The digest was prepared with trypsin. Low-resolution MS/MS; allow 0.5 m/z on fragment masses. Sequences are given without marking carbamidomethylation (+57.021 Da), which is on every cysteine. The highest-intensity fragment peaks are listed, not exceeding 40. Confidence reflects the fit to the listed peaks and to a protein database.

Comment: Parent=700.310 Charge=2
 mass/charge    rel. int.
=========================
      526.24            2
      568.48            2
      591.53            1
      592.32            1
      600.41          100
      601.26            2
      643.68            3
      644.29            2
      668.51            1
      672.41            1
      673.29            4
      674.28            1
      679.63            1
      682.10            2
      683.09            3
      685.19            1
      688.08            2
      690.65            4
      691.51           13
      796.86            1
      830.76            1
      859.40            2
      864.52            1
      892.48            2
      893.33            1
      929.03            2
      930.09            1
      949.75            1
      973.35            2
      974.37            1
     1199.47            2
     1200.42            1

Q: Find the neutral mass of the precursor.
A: It is 1398.605 Da, since (m/z − 1.00728) × 2 gives that value.

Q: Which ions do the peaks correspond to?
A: y(4) (526.24), y(5) (673.29), y(9)²⁺ (600.41), y(10)²⁺ (643.68), precursor-H2O²⁺ (691.51), y(5)+i (674.28)

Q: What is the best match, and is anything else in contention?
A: LSPENWM(+15.99)YGMR, probability 0.95

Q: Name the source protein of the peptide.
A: NADH dehydrogenase [ubiquinone] 1 alpha subcomplex subunit 4 (A0A8W8ND54), residues 8 to 18 (shared; other genes: 2).

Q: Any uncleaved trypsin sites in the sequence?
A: None present.

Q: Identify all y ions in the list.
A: y4, y5, y9 and y10.